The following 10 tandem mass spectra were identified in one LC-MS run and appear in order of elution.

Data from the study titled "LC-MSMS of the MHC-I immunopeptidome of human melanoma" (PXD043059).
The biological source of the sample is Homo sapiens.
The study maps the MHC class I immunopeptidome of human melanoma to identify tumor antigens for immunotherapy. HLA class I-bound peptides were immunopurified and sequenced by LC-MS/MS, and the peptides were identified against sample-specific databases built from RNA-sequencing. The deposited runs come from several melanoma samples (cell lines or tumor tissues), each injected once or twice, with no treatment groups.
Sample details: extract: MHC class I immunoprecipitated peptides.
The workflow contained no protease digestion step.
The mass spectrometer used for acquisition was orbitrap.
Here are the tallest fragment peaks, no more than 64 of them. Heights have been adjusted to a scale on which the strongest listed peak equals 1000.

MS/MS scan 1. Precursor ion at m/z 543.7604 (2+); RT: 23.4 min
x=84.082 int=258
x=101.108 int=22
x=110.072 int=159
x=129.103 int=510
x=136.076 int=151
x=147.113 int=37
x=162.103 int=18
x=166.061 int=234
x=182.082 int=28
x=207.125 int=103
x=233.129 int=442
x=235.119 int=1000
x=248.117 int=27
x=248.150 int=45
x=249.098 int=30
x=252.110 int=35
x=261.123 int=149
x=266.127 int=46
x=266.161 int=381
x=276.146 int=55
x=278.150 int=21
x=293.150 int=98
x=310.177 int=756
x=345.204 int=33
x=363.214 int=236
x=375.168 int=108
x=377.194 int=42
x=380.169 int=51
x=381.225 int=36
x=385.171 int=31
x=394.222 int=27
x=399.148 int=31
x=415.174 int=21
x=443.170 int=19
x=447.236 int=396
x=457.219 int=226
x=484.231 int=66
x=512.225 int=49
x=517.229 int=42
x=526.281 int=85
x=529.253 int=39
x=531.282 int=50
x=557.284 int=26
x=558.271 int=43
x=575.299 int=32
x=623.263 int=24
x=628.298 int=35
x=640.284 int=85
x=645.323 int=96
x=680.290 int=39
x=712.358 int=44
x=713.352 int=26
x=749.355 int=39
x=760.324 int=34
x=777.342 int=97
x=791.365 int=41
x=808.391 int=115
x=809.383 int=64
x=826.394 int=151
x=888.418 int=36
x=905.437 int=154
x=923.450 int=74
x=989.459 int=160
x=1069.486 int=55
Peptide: PYNHQHKY - very high
Ion assignments: 84.08 -> imm. K-NH3, 101.11 -> imm. K, 110.07 -> imm. H, 136.08 -> imm. Y, 182.08 -> y1, 233.13 -> a2, 252.11 -> internal NH, 261.12 -> b2, 266.13 -> internal HQ, 266.16 -> internal HK, 293.15 -> y2-NH3, 310.18 -> y2, 375.17 -> b3, 380.17 -> b6-H2O^2+, 394.22 -> internal QHK, 415.17 -> internal YNH, 447.24 -> y3, 484.23 -> a4, 512.23 -> b4, 517.23 -> internal NHQH, 531.28 -> internal HQHK, 557.28 -> y4-H2O, 558.27 -> y4-NH3, 575.30 -> y4, 623.26 -> b5-NH3, 640.28 -> b5, 712.36 -> y5, 760.32 -> b6-NH3, 777.34 -> b6, 826.39 -> y6, 888.42 -> b7-NH3, 905.44 -> b7, 989.46 -> y7

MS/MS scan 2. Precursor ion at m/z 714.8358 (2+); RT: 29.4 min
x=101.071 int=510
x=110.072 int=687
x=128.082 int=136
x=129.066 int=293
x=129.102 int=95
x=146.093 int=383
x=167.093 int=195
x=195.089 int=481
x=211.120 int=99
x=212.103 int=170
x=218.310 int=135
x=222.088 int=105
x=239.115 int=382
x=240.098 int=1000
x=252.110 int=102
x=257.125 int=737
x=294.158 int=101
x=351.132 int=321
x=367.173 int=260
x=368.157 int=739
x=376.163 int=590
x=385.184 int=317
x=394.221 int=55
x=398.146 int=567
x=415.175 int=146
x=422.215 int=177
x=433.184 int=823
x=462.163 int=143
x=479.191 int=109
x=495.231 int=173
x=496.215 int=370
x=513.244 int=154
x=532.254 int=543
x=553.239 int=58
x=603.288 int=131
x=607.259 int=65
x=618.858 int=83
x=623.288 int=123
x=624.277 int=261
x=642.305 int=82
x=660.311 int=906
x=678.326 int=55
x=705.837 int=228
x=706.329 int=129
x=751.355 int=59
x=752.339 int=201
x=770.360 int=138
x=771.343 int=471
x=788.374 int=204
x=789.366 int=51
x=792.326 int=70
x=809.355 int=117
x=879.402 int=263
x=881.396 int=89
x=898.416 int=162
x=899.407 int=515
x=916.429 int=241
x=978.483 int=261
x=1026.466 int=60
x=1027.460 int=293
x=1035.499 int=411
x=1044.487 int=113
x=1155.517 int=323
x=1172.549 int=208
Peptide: QQQQQQGAVGHGY - very high
Ion assignments: 101.07 -> a1, 110.07 -> imm. H, 129.07 -> internal GA, 167.09 -> internal GH-CO, 195.09 -> internal GH, 239.12 -> b2-H2O, 240.10 -> b2-NH3, 252.11 -> internal GHG, 257.13 -> b2, 294.16 -> internal VGH, 367.17 -> b3-H2O, 368.16 -> b3-NH3, 376.16 -> y3, 385.18 -> b3, 415.18 -> y4-H2O, 433.18 -> y4, 495.23 -> b4-H2O, 496.22 -> b4-NH3, 513.24 -> b4, 532.25 -> y5, 603.29 -> y6, 623.29 -> b5-H2O, 624.28 -> b5-NH3, 660.31 -> y7, 705.84 -> parent-H2O^2+, 706.33 -> parent-NH3^2+, 751.36 -> b6-H2O, 752.34 -> b6-NH3, 771.34 -> y8-NH3, 788.37 -> y8, 809.36 -> b7-NH3, 879.40 -> b8-H2O, 899.41 -> y9-NH3, 916.43 -> y9, 978.48 -> b9-H2O, 1027.46 -> y10-NH3, 1035.50 -> b10-H2O, 1044.49 -> y10, 1155.52 -> y11-NH3, 1172.55 -> y11

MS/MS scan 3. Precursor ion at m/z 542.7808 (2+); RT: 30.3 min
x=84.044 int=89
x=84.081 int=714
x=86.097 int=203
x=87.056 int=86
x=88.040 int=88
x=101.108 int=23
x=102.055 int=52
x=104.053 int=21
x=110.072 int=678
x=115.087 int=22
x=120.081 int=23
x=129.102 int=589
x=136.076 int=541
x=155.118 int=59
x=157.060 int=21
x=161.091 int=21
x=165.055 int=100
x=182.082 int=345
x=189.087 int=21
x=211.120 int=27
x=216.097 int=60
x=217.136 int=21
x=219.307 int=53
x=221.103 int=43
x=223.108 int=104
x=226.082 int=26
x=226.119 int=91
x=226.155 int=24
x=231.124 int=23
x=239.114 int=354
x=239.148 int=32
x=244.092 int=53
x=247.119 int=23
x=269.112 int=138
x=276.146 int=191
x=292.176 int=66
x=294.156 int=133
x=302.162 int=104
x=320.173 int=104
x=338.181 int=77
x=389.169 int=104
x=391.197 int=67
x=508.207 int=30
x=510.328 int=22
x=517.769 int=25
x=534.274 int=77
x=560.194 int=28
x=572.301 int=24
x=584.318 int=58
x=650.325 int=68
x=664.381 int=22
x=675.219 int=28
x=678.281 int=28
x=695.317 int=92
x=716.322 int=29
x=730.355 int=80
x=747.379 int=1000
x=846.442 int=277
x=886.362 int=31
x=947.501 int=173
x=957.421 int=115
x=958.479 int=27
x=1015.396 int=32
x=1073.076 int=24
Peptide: HTVPPTGGRY - very high
Ion assignments: 110.07 -> imm. H, 136.08 -> imm. Y, 182.08 -> y1, 211.12 -> a2, 216.10 -> internal TGG, 221.10 -> b2-H2O, 239.11 -> b2, 320.17 -> b3-H2O, 338.18 -> b3, 534.27 -> parent-NH3^2+, 650.33 -> y6, 730.36 -> y7-NH3, 747.38 -> b8, 846.44 -> y8, 947.50 -> y9

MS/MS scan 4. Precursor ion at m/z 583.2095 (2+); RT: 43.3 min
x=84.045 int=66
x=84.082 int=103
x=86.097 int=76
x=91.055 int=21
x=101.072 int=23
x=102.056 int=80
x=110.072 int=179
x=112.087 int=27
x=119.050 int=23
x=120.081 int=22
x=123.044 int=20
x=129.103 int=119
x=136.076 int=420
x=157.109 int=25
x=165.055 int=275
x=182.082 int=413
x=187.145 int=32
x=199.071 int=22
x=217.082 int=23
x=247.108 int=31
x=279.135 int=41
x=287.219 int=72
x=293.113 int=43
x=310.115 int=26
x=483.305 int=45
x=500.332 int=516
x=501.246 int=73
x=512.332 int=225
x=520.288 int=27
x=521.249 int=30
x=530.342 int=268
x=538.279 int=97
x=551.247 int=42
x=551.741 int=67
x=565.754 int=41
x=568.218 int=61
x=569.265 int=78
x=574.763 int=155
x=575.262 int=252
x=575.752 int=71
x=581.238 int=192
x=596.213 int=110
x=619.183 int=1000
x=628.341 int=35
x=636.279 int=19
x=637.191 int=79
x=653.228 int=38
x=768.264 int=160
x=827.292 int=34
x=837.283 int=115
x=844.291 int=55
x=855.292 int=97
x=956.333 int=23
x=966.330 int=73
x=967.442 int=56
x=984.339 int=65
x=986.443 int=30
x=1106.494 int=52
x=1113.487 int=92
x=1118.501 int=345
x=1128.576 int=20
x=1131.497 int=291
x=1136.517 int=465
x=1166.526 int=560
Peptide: [Gln->pyro-Glu]-QTDMHGDSEY - very high
Ion assignments: 84.05 -> a1, 101.07 -> imm. Q, 102.06 -> imm. E, 110.07 -> imm. H, 136.08 -> imm. Y, 182.08 -> y1, 293.11 -> y2-H2O, 310.12 -> internal HGD, 568.22 -> a5, 596.21 -> b5, 653.23 -> b6, 768.26 -> b7, 837.28 -> b8-H2O, 855.29 -> b8, 966.33 -> b9-H2O, 984.34 -> b9

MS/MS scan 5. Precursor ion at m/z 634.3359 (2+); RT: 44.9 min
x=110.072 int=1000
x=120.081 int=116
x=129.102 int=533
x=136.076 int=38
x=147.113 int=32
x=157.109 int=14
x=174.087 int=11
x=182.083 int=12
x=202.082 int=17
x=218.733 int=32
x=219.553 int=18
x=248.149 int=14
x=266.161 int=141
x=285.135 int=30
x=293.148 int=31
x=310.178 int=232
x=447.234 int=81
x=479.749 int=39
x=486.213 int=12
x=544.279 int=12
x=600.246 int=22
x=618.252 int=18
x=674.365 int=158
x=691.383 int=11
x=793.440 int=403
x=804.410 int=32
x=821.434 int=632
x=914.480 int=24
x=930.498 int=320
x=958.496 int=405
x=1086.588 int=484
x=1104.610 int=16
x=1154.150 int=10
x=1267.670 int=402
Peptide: RVMTVSFHKY - high
Ion assignments: 110.07 -> imm. H, 120.08 -> imm. F, 136.08 -> imm. Y, 182.08 -> y1, 266.16 -> internal HK, 285.14 -> internal FH, 293.15 -> y2-NH3, 310.18 -> y2, 447.23 -> y3, 479.75 -> b8^2+, 674.37 -> b6, 793.44 -> a7, 804.41 -> b7-NH3, 821.43 -> b7, 930.50 -> a8, 958.50 -> b8, 1086.59 -> b9, 1267.67 -> parent

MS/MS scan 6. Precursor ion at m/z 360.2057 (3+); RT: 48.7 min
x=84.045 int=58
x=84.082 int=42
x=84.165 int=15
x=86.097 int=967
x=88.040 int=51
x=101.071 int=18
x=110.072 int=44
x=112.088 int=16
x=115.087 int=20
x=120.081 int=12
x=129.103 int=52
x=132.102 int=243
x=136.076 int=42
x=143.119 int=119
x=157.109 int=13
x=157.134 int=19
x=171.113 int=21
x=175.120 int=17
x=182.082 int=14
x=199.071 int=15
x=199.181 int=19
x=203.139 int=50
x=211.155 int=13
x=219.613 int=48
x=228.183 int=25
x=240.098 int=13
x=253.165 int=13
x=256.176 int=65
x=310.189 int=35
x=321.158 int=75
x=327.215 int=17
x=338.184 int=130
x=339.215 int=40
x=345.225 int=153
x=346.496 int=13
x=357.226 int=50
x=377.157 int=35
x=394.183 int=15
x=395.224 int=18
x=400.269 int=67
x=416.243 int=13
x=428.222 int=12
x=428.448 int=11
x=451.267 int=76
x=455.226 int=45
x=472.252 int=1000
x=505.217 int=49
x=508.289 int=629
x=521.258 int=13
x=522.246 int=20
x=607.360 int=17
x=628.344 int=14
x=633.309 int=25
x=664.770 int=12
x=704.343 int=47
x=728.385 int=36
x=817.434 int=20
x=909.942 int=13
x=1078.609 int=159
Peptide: RVTDVGIRY - very high
Ion assignments: 86.10 -> imm. L/I, 88.04 -> imm. D, 112.09 -> imm. R-NH3, 120.08 -> b2-NH3^2+, 136.08 -> imm. Y, 143.12 -> internal GI-CO, 171.11 -> internal GI, 182.08 -> y1, 228.18 -> a2, 256.18 -> b2, 321.16 -> y2-NH3, 327.22 -> internal GIR, 338.18 -> y2, 339.22 -> b3-H2O, 357.23 -> b3, 451.27 -> y3, 455.23 -> b4-NH3, 472.25 -> b4, 508.29 -> y4, 607.36 -> y5, 628.34 -> b6, 1078.61 -> parent

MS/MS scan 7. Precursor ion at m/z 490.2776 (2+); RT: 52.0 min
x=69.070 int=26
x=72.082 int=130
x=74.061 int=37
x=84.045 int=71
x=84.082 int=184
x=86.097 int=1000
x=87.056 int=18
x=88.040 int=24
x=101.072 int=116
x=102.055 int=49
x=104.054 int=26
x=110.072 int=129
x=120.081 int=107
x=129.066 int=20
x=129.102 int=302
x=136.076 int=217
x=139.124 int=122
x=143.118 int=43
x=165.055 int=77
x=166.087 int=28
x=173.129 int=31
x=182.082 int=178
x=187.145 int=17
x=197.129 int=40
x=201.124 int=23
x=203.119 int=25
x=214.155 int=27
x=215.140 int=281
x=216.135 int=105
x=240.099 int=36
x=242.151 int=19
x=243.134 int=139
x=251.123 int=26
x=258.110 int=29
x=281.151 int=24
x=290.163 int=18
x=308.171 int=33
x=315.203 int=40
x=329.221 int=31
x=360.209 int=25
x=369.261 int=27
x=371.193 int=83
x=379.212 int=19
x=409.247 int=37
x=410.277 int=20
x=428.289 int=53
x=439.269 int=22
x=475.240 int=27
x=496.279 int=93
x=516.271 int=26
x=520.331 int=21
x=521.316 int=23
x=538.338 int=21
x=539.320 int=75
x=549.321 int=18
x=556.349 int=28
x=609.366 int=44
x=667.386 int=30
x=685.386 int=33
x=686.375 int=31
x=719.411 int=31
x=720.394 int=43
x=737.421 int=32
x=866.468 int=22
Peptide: IEQISKVY - very high
Ion assignments: 72.08 -> imm. V, 84.05 -> imm. E-H2O, 84.08 -> imm. K-NH3, 86.10 -> imm. L/I, 101.07 -> imm. Q, 102.06 -> imm. E, 136.08 -> imm. Y, 173.13 -> internal IS-CO, 182.08 -> y1, 201.12 -> internal IS, 214.16 -> internal QI-CO, 215.14 -> a2, 216.14 -> internal SK, 240.10 -> internal EQ-H2O, 242.15 -> internal QI, 243.13 -> b2, 258.11 -> internal EQ, 281.15 -> y2, 315.20 -> internal SKV, 329.22 -> internal ISK, 360.21 -> y6-H2O^2+, 371.19 -> b3, 409.25 -> y3, 428.29 -> internal ISKV, 496.28 -> y4, 609.37 -> y5, 719.41 -> y6-H2O, 720.39 -> y6-NH3, 737.42 -> y6, 866.47 -> y7

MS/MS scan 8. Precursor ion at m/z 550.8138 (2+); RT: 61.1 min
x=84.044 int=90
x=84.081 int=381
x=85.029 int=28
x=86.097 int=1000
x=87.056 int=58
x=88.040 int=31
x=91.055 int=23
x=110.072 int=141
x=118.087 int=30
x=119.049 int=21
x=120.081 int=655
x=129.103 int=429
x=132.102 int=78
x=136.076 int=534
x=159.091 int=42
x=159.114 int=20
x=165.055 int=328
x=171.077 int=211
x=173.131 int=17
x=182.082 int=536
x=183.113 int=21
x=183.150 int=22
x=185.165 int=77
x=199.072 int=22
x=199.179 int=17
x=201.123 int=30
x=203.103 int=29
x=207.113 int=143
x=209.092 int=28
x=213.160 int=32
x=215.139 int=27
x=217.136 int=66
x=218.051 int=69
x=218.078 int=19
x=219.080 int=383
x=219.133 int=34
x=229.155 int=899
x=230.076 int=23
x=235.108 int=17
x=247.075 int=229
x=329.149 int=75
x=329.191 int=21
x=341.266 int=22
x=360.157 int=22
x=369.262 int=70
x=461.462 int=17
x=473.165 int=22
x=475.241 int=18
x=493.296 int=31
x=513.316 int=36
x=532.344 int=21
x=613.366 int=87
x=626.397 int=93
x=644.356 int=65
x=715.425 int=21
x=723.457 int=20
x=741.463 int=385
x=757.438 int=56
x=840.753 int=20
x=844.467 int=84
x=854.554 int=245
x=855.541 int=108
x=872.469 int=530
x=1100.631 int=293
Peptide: DMLKRVEPL - very high
Ion assignments: 84.04 -> imm. E-H2O, 84.08 -> imm. K-NH3, 86.10 -> imm. L/I, 88.04 -> a1, 132.10 -> y1, 219.08 -> a2, 229.16 -> y2, 247.08 -> b2, 360.16 -> b3, 493.30 -> y8^2+, 513.32 -> internal KRVE, 613.37 -> y5, 644.36 -> b5, 723.46 -> y6-H2O, 741.46 -> y6, 844.47 -> a7, 854.55 -> y7, 872.47 -> b7

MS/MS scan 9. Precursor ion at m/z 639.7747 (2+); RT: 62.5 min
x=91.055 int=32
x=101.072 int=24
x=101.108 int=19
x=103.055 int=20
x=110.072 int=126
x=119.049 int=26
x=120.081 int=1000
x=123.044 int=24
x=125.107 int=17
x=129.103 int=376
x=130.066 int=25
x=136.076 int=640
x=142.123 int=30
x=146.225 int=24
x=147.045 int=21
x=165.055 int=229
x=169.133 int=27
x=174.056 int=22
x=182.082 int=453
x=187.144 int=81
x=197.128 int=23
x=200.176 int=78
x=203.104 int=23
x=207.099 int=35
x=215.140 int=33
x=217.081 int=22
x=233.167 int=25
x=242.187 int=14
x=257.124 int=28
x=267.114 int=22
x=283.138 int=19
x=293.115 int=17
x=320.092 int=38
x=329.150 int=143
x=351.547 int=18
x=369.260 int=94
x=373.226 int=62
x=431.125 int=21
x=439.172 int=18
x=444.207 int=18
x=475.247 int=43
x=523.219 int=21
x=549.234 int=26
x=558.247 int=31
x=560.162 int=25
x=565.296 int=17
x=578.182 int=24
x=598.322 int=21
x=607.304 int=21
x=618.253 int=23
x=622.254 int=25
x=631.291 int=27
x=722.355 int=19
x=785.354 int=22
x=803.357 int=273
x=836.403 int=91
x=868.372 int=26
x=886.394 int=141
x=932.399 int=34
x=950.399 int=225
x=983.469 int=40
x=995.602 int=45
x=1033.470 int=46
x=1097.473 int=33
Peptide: KLMEEGDM[Oxidation]FY - very high
Ion assignments: 101.11 -> a1, 120.08 -> imm. F, 136.08 -> imm. Y, 182.08 -> y1, 242.19 -> b2, 320.09 -> internal GDM[Oxidation], 329.15 -> y2, 373.23 -> b3, 549.23 -> b9^2+, 785.35 -> b7-H2O, 803.36 -> b7, 886.39 -> b8-CH4SO, 932.40 -> b8-H2O, 950.40 -> b8, 1033.47 -> b9-CH4SO, 1097.47 -> b9

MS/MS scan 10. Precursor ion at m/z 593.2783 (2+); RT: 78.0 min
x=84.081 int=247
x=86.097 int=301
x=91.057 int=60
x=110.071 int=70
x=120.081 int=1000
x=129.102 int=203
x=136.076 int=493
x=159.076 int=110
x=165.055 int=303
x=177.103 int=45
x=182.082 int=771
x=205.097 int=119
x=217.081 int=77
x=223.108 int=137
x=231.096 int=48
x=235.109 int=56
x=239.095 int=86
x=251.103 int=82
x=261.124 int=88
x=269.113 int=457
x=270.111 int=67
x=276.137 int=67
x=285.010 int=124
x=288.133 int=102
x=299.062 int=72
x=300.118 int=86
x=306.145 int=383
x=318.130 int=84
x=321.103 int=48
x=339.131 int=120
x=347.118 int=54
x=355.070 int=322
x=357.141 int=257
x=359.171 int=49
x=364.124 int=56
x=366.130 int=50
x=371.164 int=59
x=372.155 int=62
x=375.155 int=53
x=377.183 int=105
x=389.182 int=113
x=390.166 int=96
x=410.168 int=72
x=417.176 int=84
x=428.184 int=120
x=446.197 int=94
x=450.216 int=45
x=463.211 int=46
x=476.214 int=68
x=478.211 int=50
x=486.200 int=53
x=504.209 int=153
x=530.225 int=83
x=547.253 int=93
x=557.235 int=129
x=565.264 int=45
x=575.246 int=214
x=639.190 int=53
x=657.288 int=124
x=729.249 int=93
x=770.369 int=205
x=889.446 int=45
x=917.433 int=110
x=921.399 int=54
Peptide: KYYSDLFSY - very high
Ion assignments: 84.08 -> imm. K-NH3, 86.10 -> imm. L/I, 120.08 -> imm. F, 136.08 -> imm. Y, 182.08 -> y1, 235.11 -> internal FS, 251.10 -> y2-H2O, 269.11 -> y2, 366.13 -> internal YSD, 450.22 -> b7-H2O^2+, 657.29 -> b5, 770.37 -> b6, 889.45 -> a7, 917.43 -> b7